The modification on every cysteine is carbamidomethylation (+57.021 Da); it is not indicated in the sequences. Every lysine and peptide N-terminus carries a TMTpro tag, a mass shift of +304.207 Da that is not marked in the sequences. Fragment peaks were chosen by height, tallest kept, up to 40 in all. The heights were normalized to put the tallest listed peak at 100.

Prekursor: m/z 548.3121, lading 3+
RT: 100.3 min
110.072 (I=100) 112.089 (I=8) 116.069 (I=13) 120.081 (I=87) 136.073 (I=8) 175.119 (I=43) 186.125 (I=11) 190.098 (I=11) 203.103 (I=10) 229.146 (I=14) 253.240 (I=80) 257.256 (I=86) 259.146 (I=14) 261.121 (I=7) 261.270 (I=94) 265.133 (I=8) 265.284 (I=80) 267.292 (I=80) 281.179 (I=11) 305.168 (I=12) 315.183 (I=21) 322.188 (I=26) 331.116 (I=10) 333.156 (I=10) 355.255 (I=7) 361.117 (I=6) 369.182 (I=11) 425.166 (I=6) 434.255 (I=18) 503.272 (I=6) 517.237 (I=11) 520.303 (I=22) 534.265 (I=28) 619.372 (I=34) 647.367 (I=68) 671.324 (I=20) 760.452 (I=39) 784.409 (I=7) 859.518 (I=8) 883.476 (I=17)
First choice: ENVIVIHPDFR (confidence 0.99)
Molecular formula: C69[13C]7H120N18[15N]2O20
Cleavages seen: 8 of 10
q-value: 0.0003
Observed mass: 1641.914 Da
Stretches of unproven order: N2-V3, P8-D9
Marked peaks:
| m/z | ion |
|---|---|
| 175.119 | y1 |
| 322.188 | y2 |
| 534.265 | y4 |
| 671.324 | y5 |
| 784.409 | y6 |
| 883.476 | y7 |
| 434.255 | b1 |
| 647.367 | b3 |
| 760.452 | b4 |
| 859.518 | b5 |
| 517.237 | y4-NH3 |
| 520.303 | a2 |
| 619.372 | a3 |
| 110.072 | imm(H) |
| 120.081 | imm(F) |

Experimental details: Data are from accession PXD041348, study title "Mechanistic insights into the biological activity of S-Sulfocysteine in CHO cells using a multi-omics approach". Source species: Cricetulus griseus. Recorded for this sample: run type: fraction series; strain: CHO-K1 GS; material: cells; extract: tryptic peptides, high pH reversed-phase fraction; fraction: fraction 3. Protease: trypsin. What were the spectra measured on? timsTOF Pro.